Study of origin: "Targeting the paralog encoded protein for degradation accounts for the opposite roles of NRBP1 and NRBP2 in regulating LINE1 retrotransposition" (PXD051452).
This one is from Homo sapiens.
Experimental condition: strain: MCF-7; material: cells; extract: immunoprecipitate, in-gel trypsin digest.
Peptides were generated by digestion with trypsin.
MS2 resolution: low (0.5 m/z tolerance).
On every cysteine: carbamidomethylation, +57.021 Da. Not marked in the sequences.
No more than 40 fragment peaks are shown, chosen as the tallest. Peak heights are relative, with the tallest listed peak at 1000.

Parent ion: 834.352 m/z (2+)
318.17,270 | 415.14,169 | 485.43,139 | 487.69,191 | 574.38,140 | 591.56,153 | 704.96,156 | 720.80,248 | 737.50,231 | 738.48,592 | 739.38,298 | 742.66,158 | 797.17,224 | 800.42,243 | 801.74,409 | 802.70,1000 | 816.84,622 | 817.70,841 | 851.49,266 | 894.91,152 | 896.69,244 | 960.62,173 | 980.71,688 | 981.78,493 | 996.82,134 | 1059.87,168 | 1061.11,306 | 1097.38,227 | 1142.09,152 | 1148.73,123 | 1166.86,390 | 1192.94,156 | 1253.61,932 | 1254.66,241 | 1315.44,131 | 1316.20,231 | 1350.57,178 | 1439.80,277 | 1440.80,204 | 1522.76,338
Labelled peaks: y3 +GNK 318.17; y6 +DSA 591.56; y7 +M[Oxidation] 738.48; y8 +L 851.49; y9 +E 980.71; y10 +W 1166.86; y11 +S 1253.61; y13 +GE 1439.80; y13++ 720.80; b4 415.14; b7 +SWE 817.70; b12 1350.57; y6-NH3 574.38; y10-H2O 1148.73; b5-NH3 485.43; b7-NH3 800.42; y7 13C 739.38; y9 13C 981.78; y11 13C 1254.66; y13 13C 1440.80
Ranking:
- NNGESWELM[Oxidation]DSAGNK, probability 0.99
PTMs: oxidation on M9 | Chemical formula: C67H102N20O28S | Matched intensity: 56% | Bond coverage: 8 of 14 | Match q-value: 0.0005 | Observed mass: 1666.689 Da | Residues whose order the peaks leave open: G3-E4, D10-A12, G13-K15